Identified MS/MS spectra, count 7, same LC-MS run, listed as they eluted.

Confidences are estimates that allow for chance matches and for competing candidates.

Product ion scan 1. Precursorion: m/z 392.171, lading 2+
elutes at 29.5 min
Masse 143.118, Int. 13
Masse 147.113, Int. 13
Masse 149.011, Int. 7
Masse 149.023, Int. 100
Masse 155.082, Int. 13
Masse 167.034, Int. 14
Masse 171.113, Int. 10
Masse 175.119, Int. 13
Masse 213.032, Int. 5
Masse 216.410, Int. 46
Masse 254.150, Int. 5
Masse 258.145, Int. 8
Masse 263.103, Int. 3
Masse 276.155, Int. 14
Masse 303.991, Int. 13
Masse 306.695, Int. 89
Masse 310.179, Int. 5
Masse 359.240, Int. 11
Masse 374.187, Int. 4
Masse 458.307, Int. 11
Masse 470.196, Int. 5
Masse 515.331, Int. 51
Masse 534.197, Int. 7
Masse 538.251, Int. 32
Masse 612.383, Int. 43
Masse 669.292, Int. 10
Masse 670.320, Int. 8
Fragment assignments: 147.113 -> y1 +K, 276.155 -> y2 +E, 538.251 -> y4 +FD, 669.292 -> y5 +M, 258.145 -> y2-H2O
ID: GGMFDEK (prob. 90%)
Organism: Danio rerio
Observed mass: 782.327 Da

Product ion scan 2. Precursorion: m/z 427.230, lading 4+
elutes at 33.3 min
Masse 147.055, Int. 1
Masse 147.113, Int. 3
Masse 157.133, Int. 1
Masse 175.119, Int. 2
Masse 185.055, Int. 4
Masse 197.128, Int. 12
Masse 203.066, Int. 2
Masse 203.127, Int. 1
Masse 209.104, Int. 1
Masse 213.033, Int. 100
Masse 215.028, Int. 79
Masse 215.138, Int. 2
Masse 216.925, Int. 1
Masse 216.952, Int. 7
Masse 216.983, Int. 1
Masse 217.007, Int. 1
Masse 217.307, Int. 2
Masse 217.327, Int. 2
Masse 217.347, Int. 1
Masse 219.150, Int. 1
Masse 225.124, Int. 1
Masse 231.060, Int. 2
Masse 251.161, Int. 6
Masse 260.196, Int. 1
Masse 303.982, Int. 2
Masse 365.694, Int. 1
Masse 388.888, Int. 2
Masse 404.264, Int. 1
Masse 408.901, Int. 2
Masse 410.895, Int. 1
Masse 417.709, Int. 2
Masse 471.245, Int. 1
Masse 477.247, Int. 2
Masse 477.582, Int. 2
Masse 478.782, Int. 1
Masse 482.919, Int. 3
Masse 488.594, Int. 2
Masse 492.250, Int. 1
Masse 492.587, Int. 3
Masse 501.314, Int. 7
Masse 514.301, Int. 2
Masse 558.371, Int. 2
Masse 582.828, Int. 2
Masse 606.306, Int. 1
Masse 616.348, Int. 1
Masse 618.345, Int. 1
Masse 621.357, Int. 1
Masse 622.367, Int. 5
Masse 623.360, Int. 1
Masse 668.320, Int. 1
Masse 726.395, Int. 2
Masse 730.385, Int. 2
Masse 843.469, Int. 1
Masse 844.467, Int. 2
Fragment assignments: 175.119 -> y1 +R, 404.264 -> y3 +TK, 501.314 -> y4 +P, 251.161 -> y4++, 616.348 -> y5 +D, 730.385 -> y6 +N, 365.694 -> y6++, 843.469 -> y7 +L, 478.782 -> y8++ +I, 514.301 -> y9++ +A, 582.828 -> y10++ +H, 388.888 -> y10+++, 618.345 -> y11++ +A, 488.594 -> y13+++ +NN, 225.124 -> b2-H2O, 215.138 -> a2
ID: EINNAHAILNDPTKR (prob. 90%)
Organism: Danio rerio
Observed mass: 1704.891 Da

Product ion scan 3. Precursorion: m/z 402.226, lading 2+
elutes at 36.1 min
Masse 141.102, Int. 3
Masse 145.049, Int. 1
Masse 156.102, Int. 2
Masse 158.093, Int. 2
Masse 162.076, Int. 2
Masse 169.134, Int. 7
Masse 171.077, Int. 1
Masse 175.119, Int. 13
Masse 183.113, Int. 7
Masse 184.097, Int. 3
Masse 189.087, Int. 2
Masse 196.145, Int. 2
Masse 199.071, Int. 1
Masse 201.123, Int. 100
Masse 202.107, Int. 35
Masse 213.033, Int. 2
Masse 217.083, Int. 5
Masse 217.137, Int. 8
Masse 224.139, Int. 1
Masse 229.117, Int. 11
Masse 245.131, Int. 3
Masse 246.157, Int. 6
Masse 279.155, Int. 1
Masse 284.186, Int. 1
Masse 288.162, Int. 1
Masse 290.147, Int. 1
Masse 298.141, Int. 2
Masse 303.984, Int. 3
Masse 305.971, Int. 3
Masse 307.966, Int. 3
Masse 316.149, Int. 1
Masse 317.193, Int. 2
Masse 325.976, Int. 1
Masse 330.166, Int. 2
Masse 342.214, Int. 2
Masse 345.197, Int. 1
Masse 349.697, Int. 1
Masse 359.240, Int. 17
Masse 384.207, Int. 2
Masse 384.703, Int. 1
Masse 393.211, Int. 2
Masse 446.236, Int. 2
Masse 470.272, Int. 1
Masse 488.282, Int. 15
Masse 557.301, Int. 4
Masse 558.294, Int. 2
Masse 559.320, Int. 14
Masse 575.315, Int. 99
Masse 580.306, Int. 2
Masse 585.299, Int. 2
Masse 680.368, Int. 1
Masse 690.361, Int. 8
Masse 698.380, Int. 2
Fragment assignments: 175.119 -> y1 +R, 246.157 -> y2 +A, 317.193 -> y3 +A, 446.236 -> y4 +E, 559.320 -> y5 +L, 690.361 -> y6 +M, 245.131 -> b2 +IM, 558.294 -> b5 +LEA, 158.093 -> y1-NH3, 217.137 -> a2
ID: IMLEAAR (prob. 90%)
Observed mass: 802.437 Da

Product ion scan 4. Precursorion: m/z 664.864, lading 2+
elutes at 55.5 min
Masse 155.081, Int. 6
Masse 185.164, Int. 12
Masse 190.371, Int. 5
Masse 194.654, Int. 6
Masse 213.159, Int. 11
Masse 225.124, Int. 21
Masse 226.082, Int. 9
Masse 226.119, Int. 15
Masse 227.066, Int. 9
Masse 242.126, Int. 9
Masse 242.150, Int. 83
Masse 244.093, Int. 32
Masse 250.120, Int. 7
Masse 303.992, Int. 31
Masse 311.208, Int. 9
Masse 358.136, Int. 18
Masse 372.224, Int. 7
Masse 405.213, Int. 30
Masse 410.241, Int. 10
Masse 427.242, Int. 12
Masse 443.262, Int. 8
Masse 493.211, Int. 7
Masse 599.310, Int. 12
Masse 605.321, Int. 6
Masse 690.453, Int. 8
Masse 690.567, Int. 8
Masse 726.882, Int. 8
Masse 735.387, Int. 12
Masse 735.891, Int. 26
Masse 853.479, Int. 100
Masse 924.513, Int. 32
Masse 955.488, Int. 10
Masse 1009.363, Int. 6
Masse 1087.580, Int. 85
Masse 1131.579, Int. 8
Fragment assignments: 372.224 -> y4, 443.262 -> y5 +A, 853.479 -> y9, 427.242 -> y9++, 924.513 -> y10 +A, 1087.580 -> y11 +Y, 242.150 -> b2 +IQ, 405.213 -> b3 +Y, 225.124 -> b2-NH3, 155.081 -> internal GP, 226.119 -> internal AGP
ID: IQYAPAELAAGPK (prob. 90%)
Organism: Danio rerio
Observed mass: 1327.713 Da

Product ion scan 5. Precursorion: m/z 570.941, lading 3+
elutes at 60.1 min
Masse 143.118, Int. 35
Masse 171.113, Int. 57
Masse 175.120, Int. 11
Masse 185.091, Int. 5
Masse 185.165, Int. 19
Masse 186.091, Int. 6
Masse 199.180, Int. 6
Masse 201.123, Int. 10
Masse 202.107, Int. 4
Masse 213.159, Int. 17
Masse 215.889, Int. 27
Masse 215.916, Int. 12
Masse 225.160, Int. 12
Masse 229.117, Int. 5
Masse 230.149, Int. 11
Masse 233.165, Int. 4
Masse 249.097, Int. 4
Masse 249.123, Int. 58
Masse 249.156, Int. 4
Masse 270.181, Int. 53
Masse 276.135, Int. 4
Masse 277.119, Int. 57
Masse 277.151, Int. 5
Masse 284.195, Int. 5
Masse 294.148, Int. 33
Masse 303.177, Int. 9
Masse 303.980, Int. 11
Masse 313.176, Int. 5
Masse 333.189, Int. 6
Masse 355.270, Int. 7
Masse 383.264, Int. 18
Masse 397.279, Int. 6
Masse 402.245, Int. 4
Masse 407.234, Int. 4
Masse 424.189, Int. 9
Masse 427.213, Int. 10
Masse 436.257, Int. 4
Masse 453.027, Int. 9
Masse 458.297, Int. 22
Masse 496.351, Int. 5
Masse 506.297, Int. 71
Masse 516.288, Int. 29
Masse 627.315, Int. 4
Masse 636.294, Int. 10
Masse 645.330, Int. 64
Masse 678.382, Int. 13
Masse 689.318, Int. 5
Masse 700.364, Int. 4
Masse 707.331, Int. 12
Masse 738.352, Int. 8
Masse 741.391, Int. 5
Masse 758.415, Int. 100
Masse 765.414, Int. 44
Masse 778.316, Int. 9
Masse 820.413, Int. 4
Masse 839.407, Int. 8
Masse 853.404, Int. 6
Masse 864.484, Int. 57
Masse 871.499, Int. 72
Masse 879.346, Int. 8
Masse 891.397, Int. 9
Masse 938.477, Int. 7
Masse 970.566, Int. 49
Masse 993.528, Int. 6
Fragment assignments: 175.120 -> y1 +R, 333.189 -> y3 +GT, 636.294 -> y6 +TSD, 707.331 -> y7 +A, 820.413 -> y8 +I, 778.316 -> b6, 891.397 -> b7 +I, 689.318 -> y7-H2O
ID: TNHDYFIIATSDGTR (prob. 90%)
Organism: Danio rerio
Observed mass: 1709.801 Da
Probable second peptide in the scan: AVVLLENVQR [z=2] - 171.113 -> b2, 270.181 -> b3, 303.177 -> y2, 383.264 -> b4, 402.245 -> y3, 496.351 -> b5, 516.288 -> y4, 645.330 -> y5, 758.415 -> y6, 871.499 -> y7, 970.566 -> y8

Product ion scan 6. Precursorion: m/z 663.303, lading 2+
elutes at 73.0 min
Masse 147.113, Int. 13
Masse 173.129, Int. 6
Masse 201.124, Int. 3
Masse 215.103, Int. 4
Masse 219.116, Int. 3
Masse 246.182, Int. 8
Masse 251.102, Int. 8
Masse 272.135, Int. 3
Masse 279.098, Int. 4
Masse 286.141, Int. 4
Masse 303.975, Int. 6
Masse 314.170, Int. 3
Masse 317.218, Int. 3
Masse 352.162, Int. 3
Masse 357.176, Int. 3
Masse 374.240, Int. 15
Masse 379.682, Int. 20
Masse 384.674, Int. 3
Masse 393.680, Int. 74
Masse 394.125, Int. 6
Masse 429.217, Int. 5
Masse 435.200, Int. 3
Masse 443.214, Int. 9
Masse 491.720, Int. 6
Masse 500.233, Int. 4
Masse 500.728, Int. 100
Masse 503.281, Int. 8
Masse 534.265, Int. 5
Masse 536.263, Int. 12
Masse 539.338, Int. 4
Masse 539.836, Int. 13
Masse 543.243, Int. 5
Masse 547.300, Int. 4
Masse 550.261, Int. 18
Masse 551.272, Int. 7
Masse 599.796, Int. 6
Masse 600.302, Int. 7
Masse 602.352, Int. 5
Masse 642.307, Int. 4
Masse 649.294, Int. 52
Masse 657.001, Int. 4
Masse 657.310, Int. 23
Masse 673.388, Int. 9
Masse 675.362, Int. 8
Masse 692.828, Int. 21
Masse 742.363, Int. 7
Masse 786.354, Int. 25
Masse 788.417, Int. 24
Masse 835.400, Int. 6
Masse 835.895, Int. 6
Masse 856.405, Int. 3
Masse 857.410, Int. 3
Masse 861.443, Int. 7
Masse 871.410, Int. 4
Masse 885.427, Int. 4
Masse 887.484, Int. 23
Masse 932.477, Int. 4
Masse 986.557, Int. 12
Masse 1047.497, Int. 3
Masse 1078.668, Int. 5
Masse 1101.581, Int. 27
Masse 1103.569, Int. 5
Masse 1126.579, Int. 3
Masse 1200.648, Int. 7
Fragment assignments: 547.300 -> y4, 675.362 -> y5 +Q, 861.443 -> y6 +W, 932.477 -> y7 +A, 1047.497 -> y8 +D, 279.098 -> b2 +DY, 394.125 -> b3 +D, 251.102 -> a2
ID: DYDAWQVC(+57.02)LR (prob. 90%)
Organism: Danio rerio
Observed mass: 1324.591 Da
Probable second peptide in the scan: RDYVDHVDVVDAVEGAVK [z=3] - 147.113 -> y1, 246.182 -> y2, 272.135 -> b2, 317.218 -> y3, 374.240 -> y4, 435.200 -> b3, 503.281 -> y5, 534.265 -> b4, 602.352 -> y6, 649.294 -> b5, 673.388 -> y7, 786.354 -> b6, 788.417 -> y8, 885.427 -> b7, 887.484 -> y9, 986.557 -> y10, 1101.581 -> y11, 1200.648 -> y12

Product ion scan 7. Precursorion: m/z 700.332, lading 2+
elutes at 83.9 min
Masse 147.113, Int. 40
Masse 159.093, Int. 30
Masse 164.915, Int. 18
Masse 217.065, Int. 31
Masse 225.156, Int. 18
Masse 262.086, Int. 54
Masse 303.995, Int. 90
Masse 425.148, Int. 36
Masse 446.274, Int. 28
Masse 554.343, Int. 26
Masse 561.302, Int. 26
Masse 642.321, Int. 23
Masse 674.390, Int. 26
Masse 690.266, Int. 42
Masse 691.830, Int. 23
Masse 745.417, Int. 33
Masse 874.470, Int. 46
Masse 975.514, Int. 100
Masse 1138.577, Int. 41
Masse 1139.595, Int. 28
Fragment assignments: 147.113 -> y1 +K, 446.274 -> y3 +WL, 561.302 -> y4 +D, 674.390 -> y5 +I, 745.417 -> y6 +A, 874.470 -> y7 +E, 975.514 -> y8 +T, 1138.577 -> y9 +Y, 262.086 -> b2 +M(+15.99)N, 425.148 -> b3 +Y, 159.093 -> Imm-W
ID: M(+15.99)NYTEAIDWLK (prob. 99%)
Organism: Danio rerio
Observed mass: 1398.649 Da

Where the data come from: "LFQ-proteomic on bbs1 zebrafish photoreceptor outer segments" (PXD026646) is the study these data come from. This one is from Danio rerio. The sample: material: photoreceptor outer segments (retina); genotype: bbs1 knockout; time: adult, 5 months; extract: sucrose gradient enriched outer segments. Cleaved with trypsin. Fragmentation was carried out by HCD, with Q Exactive HF as the instrument.